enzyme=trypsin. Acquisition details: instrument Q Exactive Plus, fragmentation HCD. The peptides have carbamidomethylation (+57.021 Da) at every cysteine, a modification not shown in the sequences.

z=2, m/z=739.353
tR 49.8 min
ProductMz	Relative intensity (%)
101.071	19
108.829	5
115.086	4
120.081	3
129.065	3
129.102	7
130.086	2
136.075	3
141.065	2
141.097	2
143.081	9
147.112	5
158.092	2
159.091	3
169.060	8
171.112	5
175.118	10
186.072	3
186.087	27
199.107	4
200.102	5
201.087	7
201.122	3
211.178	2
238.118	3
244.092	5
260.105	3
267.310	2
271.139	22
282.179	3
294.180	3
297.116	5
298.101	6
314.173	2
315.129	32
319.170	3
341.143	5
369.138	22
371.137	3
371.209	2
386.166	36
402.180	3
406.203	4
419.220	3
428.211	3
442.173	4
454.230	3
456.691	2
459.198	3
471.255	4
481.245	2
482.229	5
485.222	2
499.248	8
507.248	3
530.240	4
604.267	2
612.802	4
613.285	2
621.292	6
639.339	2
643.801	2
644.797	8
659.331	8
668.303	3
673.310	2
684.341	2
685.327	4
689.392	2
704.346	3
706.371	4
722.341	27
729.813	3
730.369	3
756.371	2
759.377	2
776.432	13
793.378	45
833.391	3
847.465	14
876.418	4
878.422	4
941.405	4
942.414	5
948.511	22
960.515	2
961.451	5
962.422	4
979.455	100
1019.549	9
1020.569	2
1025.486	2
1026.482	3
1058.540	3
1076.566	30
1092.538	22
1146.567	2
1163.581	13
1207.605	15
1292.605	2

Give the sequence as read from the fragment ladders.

From precursor m/z 739.353 and charge 2+, the neutral mass comes to 1476.691 Da.

Start at 19.018 (water plus a proton) and follow the y series from the C-terminus:
y1 175.118: +156.100 = R
y3 319.170: +144.052 = tentatively G + S, order unknown
y4 406.203: +87.033 = S
y5 507.248: +101.045 = T
y6 621.292: +114.044 = N
y7 722.341: +101.049 = T
y8 793.378: +71.037 = A
y9 979.455: +186.077 = W
y10 1092.538: +113.083 = L/I
y11 1163.581: +71.043 = A
Remaining mass between the last y ion and MH+: 314.12 = a gap (residues unknown)

With a proton (1.007) as the starting point, the b ladder from the N-terminus reads:
b2 186.087: +185.080 = tentatively A + N, or G + Q, order unknown
b3 315.129: +129.042 = E
b4 386.166: +71.037 = A
b5 499.248: +113.082 = L/I
b6 685.327: +186.079 = W
b7 756.371: +71.044 = A

Putting the steps together: {185.080}EALWATNTS{144.052}R. This is not a full sequence. Leu and Ile weigh the same, so both are written L.

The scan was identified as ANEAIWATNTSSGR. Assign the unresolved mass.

AN weighs 185.080, for the gap of 185.080.
SG weighs 144.053, for the gap of 144.052.
Its calculated mass is 1476.696 Da, and the precursor gives 1476.691.

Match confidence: 99%
Fragment assignments: a2 at 158.092, imm W at 159.091, b2-NH3 at 169.060, y1 at 175.118, b2 at 186.087, int EA at 201.087, int NE at 244.092, b3-H2O at 297.116, b3-NH3 at 298.101, b3 at 315.129, y3 at 319.170, b4-NH3 at 369.138, int AIW at 371.209, b4 at 386.166, y4 at 406.203, int NEAI at 428.211, a5 at 471.255, b5 at 499.248, y5 at 507.248, y6-NH3 at 604.267, y6 at 621.292, b6-NH3 at 668.303, b6 at 685.327, y7 at 722.341, b7 at 756.371, y8 at 793.378, y9-H2O at 961.451, y9-NH3 at 962.422, y9 at 979.455, y10 at 1092.538, y11 at 1163.581
Looks chimeric with: AAQMGATASNSSLLR [z=2] - b2 at 143.081, b3 at 271.139, b4 at 402.180, b5 at 459.198, b6 at 530.240, y6 at 689.392, y8 at 847.465, y9 at 948.511, y10 at 1019.549, y11 at 1076.566, y12 at 1207.605